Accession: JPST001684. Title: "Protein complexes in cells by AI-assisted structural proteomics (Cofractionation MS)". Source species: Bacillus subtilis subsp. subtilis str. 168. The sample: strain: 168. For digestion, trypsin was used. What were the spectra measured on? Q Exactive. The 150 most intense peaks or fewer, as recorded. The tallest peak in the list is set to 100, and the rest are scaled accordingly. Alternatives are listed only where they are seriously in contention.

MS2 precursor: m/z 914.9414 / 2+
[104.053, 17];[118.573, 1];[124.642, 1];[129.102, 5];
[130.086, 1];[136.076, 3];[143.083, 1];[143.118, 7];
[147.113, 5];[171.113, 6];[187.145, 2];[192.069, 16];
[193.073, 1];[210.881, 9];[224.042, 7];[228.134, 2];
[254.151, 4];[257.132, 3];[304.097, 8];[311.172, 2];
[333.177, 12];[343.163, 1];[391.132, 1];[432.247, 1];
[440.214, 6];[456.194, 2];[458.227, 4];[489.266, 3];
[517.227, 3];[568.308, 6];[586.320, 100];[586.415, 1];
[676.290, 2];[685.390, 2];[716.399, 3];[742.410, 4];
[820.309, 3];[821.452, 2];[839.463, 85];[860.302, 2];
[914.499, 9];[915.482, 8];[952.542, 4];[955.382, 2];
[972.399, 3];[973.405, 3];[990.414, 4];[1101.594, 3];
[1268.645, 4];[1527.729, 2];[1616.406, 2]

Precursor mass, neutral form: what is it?
1827.868 Da, the result of (m/z minus 1.00728) times 2.

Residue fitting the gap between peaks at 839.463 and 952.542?
A difference of 113.079 is observed; it matches leucine or isoleucine (L/I), residue mass 113.084.

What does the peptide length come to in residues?
Peptide length = 19 residues.

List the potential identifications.
GLMGDSSDNIPGVPGVGEK, probability 0.99

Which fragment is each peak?
y1 at 147.113; y3 at 333.177; y4 at 432.247; y5 at 489.266; y6 at 586.320; y7 at 685.390; y8 at 742.410; y9 at 839.463; y10 at 952.542; y13 at 1268.645; y16 at 1527.729; b2 at 171.113; b10 at 990.414; y1-H2O at 129.102; y1-NH3 at 130.086; y6-H2O at 568.308; y9-H2O at 821.452; b5-H2O at 456.194; b9-NH3 at 860.302; a2 at 143.118; int. NI at 228.134; int. PGV at 254.151; int. MGD at 304.097; int. GVPG at 311.172; int. DNI at 343.163; int. DNIP at 440.214; M immonium at 104.053

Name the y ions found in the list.
y1, y3, y4, y5, y6, y7, y8, y9, y10, y13 and y16.

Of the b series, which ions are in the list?
b2 and b10.